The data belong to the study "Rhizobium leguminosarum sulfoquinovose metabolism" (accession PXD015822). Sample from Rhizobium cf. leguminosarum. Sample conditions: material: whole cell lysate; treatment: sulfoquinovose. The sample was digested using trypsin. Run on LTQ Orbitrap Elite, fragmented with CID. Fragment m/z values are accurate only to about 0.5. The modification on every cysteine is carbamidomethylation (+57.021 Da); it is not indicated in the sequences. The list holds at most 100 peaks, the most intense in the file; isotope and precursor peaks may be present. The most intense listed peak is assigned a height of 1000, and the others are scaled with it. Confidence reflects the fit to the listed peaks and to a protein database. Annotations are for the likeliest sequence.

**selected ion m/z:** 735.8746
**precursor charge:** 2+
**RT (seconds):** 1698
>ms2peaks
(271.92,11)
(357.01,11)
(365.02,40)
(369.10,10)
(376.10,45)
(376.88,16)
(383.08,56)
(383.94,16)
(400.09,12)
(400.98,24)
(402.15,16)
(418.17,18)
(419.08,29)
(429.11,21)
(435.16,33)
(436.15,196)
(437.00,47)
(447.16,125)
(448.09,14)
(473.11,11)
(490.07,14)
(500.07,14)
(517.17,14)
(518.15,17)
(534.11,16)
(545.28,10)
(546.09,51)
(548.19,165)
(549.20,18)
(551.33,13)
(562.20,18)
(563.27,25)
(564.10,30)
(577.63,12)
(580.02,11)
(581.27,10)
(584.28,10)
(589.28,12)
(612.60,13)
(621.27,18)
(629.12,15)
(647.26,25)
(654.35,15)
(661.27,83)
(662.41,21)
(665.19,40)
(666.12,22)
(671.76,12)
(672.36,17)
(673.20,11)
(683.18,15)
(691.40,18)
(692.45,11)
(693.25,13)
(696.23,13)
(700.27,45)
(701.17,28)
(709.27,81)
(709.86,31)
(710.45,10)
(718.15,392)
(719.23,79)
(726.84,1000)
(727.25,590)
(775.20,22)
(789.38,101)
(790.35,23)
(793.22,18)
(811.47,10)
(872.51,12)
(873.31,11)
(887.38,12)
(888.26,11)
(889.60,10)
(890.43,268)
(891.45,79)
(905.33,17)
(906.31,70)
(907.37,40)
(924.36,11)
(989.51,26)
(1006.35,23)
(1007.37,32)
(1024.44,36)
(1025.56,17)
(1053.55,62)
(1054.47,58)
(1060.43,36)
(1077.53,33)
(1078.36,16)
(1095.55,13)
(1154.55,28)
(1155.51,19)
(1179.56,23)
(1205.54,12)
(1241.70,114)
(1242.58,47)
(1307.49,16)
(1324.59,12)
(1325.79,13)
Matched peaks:
| m/z | ion |
|---|---|
| 376.10 | y3 +TQK |
| 447.16 | y4 +A |
| 548.19 | y5 +T |
| 661.27 | y6 +L |
| 789.38 | y7 +Q |
| 890.43 | y8 +T |
| 1053.55 | y9 +Y |
| 1154.55 | y10 +T |
| 1241.70 | y11 +S |
| 1024.44 | b9 |
| 429.11 | y4-H2O |
| 400.98 | b4-NH3 |
| 563.27 | b5-H2O |
| 564.10 | b5-NH3 |
| 665.19 | b6-NH3 |
| 906.31 | b8-NH3 |
| 1006.35 | b9-H2O |
| 1007.37 | b9-NH3 |
| 1077.53 | b10-H2O |
| 1179.56 | b11-NH3 |
| 726.84 | p-H2O 2+ |
| 448.09 | y4 isotope |
| 549.20 | y5 isotope |
| 662.41 | y6 isotope |
| 666.12 | b6-NH3 isotope |
| 790.35 | y7 isotope |
| 891.45 | y8 isotope |
| 907.37 | b8-NH3 isotope |
| 1025.56 | b9 isotope |
| 1078.36 | b10-H2O isotope |
| 1155.51 | y10 isotope |
| 1242.58 | y11 isotope |
Peptide: QTSTYTQLTATQK
Certainty: 99%
PTMs: none; Matched intensity: 51%; Neutral mass: 1469.735 Da; Order not fixed by the main ion series: Q1-T2, T11-K13